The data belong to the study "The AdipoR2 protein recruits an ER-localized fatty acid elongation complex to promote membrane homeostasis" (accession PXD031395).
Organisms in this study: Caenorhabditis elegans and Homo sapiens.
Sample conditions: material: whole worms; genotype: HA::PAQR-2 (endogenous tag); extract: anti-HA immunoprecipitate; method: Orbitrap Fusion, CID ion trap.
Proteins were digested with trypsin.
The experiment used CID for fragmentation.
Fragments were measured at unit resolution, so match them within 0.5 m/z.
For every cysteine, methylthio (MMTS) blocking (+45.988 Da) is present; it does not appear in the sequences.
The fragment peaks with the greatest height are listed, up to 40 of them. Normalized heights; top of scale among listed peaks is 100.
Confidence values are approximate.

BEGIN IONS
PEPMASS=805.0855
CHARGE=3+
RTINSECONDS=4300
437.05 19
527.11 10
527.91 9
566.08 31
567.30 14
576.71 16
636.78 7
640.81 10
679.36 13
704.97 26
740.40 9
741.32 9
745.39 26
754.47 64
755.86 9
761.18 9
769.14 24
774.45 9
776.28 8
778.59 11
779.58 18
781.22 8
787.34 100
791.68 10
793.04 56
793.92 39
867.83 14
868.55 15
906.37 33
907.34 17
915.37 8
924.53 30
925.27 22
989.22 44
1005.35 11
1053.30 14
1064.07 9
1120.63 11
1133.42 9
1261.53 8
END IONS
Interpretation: RVAAQVDGGAQVQQVLNIECLR
Match confidence: 0.99
Other candidates: none in contention
Share of listed intensity explained: 56%
Cleavages seen: 11 of 21
Source protein: AP-2 complex subunit alpha-1 (AP2A1, O95782)
Neutral mass: 2412.235 Da
Matched peaks: y3 437.05 | y4 566.08 | y5 679.36 | y6 793.04 | y7 906.37 | y8 1005.35 | y9 1133.42 | y10 1261.53 | b7 740.40 | b10 925.27 | b11 1053.30 | b11²⁺ 527.11 | b12²⁺ 576.71 | b13²⁺ 640.81 | b14²⁺ 704.97 | b15²⁺ 754.47 | b17²⁺ 867.83 | b18²⁺ 924.53 | b19²⁺ 989.22 | y6-NH3 776.28 | b18-H2O²⁺ 915.37